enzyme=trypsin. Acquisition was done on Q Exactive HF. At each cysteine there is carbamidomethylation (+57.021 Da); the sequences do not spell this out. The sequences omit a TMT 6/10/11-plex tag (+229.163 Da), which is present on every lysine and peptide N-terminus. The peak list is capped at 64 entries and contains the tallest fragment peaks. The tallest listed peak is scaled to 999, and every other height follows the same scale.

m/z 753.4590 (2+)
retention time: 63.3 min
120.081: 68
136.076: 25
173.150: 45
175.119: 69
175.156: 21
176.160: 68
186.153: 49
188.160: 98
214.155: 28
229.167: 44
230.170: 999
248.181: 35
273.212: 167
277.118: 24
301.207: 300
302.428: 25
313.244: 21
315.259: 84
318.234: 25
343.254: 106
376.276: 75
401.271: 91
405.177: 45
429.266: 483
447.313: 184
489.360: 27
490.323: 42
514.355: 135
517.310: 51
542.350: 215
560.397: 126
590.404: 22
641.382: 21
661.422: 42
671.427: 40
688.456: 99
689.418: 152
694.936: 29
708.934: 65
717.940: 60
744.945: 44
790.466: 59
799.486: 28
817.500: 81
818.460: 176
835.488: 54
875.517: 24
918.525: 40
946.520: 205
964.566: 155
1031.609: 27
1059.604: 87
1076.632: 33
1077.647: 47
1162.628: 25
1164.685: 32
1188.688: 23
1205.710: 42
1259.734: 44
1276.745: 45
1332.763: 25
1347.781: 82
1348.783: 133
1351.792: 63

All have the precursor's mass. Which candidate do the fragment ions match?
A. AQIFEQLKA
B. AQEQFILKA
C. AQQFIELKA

A, AQIFEQLKA. Matches among the b and y ions: 15 for A, 9 for B and 9 for C.

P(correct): 0.99
Fragment annotation: imm F at 120.081, intact tag at 230.170, a1 at 273.212, internal FE at 277.118, b1 at 301.207, a2 at 401.271, internal FEQ at 405.177, b2 at 429.266, y2 at 447.313, a3 at 514.355, b3 at 542.350, y3 at 560.397, a4 at 661.422, y4-17 at 671.427, y4 at 688.456, b4 at 689.418, b8^2 at 708.934, parent-17^2 at 744.945, a5 at 790.466, y5-18 at 799.486, y5 at 817.500, b5 at 818.460, a6 at 918.525, b6 at 946.520, y6 at 964.566, a7 at 1031.609, b7 at 1059.604, y7 at 1077.647, y8-17 at 1188.688, y8 at 1205.710